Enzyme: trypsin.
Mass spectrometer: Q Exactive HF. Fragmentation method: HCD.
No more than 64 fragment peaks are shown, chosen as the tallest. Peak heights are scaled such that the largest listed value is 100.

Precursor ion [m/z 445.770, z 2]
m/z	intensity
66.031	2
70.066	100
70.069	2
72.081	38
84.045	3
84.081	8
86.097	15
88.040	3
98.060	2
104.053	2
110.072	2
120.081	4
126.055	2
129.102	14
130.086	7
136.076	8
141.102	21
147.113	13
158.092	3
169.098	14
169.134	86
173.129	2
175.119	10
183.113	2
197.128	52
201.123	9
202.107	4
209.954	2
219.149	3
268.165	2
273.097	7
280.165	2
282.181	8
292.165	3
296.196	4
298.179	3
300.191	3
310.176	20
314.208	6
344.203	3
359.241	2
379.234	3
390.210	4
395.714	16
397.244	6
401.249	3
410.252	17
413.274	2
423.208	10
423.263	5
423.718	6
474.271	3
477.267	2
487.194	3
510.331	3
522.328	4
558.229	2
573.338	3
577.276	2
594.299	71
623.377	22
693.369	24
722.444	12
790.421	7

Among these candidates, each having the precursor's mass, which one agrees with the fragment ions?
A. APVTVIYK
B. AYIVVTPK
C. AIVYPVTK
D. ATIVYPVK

(A)

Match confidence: firm, 99%
Interpreted peaks: 147.113 y1, 310.176 y2, 423.263 y3, 522.328 y4, 623.377 y5, 722.444 y6, 410.252 y7++, 169.098 b2, 268.165 b3, 129.102 y1-H2O, 130.086 y1-NH3, 292.165 y2-H2O, 401.249 y7-H2O++, 141.102 a2, 169.134 int. PV-CO, 173.129 int. VT-CO, 183.113 int. VT-H2O, 197.128 int. PV, 201.123 int. VT, 280.165 int. PVT-H2O, 282.181 int. VTV-H2O, 296.196 int. TVI-H2O, 298.179 int. PVT, 300.191 int. VTV, 314.208 int. TVI, 397.244 int. PVTV, 413.274 int. VTVI, 477.267 int. TVIY, 510.331 int. PVTVI, 70.066 imm P, 72.081 imm V, 84.081 imm K-NH3, 86.097 imm L/I, 136.076 imm Y